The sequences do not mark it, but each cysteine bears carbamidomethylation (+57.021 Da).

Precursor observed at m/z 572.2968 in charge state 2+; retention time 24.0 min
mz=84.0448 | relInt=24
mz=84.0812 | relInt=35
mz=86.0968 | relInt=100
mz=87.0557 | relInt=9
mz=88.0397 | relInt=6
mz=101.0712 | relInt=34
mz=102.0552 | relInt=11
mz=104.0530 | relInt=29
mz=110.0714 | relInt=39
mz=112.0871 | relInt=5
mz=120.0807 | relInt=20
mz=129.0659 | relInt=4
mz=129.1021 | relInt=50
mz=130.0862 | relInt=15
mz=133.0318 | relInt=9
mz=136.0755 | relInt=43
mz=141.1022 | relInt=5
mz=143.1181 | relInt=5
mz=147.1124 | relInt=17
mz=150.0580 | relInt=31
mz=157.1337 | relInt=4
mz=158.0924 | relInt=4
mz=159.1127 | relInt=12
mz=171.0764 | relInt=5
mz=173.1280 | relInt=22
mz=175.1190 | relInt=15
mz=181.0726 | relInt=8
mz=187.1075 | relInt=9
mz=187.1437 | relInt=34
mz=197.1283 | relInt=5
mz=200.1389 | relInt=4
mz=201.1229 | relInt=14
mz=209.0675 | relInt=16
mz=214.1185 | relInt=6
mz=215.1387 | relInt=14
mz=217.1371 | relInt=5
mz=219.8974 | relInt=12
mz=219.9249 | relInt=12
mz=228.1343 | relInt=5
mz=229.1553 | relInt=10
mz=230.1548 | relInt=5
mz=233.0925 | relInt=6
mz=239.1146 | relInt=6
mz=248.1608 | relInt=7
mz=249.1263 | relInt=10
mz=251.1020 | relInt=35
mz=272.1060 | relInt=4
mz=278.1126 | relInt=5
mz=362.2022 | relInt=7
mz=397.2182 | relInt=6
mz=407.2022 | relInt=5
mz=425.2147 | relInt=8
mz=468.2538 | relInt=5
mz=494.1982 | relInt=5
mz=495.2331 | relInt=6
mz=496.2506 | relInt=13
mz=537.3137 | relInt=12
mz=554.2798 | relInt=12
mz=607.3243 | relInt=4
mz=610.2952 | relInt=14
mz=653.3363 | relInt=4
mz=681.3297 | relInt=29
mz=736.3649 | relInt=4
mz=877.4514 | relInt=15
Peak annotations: 150.0580 y1 +M, 249.1263 y2 +V, 187.1075 b2 +SV, 425.2147 b4 +TH, 496.2506 b5 +A, 610.2952 b6 +N, 681.3297 b7 +A, 407.2022 b4-H2O, 877.4514 b9-H2O, 159.1127 a2, 397.2182 a4, 468.2538 a5, 653.3363 a7, 86.0968 imm(L/I), 87.0557 imm(N), 104.0530 imm(M), 110.0714 imm(H)
Peptide call: SVTHANALTVM
Reliability: 99%
PTMs: none | Molecular formula: C48H82N14O16S | Calculated monoisotopic mass: 1142.5754 Da | Precursor mass error: +3.2 ppm | Intensity explained: 36% | Backbone bonds with an ion: 7 of 10 | Precursor neutral mass: 1142.579 Da | Specificity: one end was not made by the enzyme

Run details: The peptides result from digestion with trypsin. Note that the data were acquired on Q Exactive HF with HCD fragmentation.